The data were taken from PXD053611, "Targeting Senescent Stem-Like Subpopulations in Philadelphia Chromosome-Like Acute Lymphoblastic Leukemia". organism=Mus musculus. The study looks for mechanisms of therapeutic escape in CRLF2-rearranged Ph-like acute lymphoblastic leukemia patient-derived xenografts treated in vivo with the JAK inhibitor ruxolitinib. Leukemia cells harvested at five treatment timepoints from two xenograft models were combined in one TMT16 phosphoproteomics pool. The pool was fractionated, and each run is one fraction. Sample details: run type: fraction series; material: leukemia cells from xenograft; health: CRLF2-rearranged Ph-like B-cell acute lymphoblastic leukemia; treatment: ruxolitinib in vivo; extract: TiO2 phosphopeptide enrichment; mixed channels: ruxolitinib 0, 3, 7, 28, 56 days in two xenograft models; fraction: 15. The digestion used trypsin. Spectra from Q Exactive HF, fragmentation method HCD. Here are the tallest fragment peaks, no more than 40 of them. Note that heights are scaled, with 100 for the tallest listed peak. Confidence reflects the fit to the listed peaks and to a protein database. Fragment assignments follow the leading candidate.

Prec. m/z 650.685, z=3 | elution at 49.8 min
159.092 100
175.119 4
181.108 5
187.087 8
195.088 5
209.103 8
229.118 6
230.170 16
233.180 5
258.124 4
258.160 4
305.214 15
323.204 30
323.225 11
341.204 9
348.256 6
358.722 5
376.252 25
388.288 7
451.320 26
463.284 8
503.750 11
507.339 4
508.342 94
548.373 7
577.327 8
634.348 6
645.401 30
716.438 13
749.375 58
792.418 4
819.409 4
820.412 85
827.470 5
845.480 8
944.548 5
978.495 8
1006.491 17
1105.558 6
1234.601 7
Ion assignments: 159.09 = Imm-W; 181.11 = int AH-CO; 195.09 = int HG; 209.10 = int AH; 229.12 = int VE; 258.12 = int AW; 305.21 = cleaved tag; 323.20 = y3²⁺; 348.26 = a1; 358.72 = y4²⁺; 376.25 = b1; 451.32 = y1; 463.28 = b2; 508.34 = y2; 577.33 = b3; 634.35 = b4; 645.40 = y3; 716.44 = y4; 749.38 = b5; 792.42 = a6; 820.41 = b6; 827.47 = y5-H2O; 845.48 = y5; 944.55 = y6; 978.50 = a7; 1006.49 = b7; 1105.56 = b8; 1234.60 = b9
Sequence: (tmtpro)-ASNGDAWVEAHGK(tmtpro), probability 99%
Elemental formula: C73[13C]14H134N20[15N]4O26 | Matched intensity: 87% | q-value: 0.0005 | Source protein: Stress-70 protein, mitochondrial (Hspa9, P38647) | Order not shown by the fragments: none